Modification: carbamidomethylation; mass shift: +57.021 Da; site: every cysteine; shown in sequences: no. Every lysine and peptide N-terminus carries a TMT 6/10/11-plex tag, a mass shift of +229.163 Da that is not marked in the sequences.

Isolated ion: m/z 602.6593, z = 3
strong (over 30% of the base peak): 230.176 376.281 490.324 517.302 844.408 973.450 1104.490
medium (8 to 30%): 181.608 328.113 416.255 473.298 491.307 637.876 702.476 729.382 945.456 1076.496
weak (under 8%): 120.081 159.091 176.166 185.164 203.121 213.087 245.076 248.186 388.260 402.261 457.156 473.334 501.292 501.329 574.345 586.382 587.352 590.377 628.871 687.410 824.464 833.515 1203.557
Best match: WTPDDEMVLNK (99%)
Elemental formula: C75[13C]8H130N16[15N]2O24S; Error: +6.9 ppm; Matched intensity: 76%; From protein: GTPase Era (era, P58070); Residues: 101-111; Protein's organism: Escherichia coli; Order not shown by the fragments: P3-D4
Identified fragments: y1+ = 376.281, y2+ = 490.324, y4+ = 702.476, y5+ = 833.515, b1+ = 416.255, b2+ = 517.302, b4+ = 729.382, b5+ = 844.408, b6+ = 973.450, b7+ = 1104.490, b8+ = 1203.557, y2-NH3+ = 473.298, y3-NH3+ = 586.382, a1+ = 388.260, a6+ = 945.456, a7+ = 1076.496, PD internal = 213.087, DE internal = 245.076, PDD internal = 328.113, Imm-W = 159.091

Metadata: The sample analysed here came from Escherichia coli. Conditions of this sample: strain: DH5-alpha; material: cell lysate digest; medium: LB broth. Peptides were produced with trypsin as the protease. Instrument: Orbitrap Fusion (fragmentation by HCD).